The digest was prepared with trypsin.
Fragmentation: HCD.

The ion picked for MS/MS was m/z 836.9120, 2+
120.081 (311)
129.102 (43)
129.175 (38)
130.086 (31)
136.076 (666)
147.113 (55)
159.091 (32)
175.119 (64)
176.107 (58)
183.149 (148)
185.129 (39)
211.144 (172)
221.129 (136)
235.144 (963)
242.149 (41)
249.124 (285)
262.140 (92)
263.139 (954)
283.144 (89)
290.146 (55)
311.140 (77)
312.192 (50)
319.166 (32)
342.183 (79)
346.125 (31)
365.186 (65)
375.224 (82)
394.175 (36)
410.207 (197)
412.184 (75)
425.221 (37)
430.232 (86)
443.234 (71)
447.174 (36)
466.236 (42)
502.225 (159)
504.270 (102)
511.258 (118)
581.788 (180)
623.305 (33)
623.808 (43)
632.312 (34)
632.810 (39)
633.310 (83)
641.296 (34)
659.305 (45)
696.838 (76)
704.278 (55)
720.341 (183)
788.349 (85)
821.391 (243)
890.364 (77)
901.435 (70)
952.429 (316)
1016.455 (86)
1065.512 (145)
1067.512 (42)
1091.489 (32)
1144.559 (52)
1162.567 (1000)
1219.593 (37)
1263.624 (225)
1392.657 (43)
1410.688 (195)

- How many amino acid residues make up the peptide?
  Peptide length = 14 residues.

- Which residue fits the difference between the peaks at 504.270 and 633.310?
  It works out to 129.040, which fits glutamate (E) (residue mass 129.043).

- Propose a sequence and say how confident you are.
  VYFTPLMTSEELDK (high, 99%)

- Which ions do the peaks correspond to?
  - imm(F), 120.08
- y1-18, 129.10
- y1-17, 130.09
- imm(Y), 136.08
- y1, 147.11
- int. PL-28, 183.15
- int. PL, 211.14
- int. FT-28, 221.13
- a2, 235.14
- int. FT, 249.12
- y2, 262.14
- b2, 263.14
- int. YF-28, 283.14
- int. YF, 311.14
- int. TPL, 312.19
- int. PLM, 342.18
- int. SEE, 346.13
- y3, 375.22
- int. YFT-18, 394.18
- b3, 410.21
- int. YFT, 412.18
- int. TPLM, 443.23
- int. TSEE, 447.17
- y4, 504.27
- b4, 511.26
- y10^2, 581.79
- y11-18^2, 623.31
- y11-18^2+i, 623.81
- y11^2, 632.31
- y11^2+i, 632.81
- y5, 633.31
- int. PLMTSE, 659.31
- y12-18^2, 696.84
- y6, 720.34
- y7, 821.39
- y8, 952.43
- y9, 1065.51
- y10-18, 1144.56
- y10, 1162.57
- y11, 1263.62
- y12, 1410.69

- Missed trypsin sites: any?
  Zero.

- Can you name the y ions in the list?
  y1, y2, y3, y4, y5, y6, y7, y8, y9, y10, y11 and y12.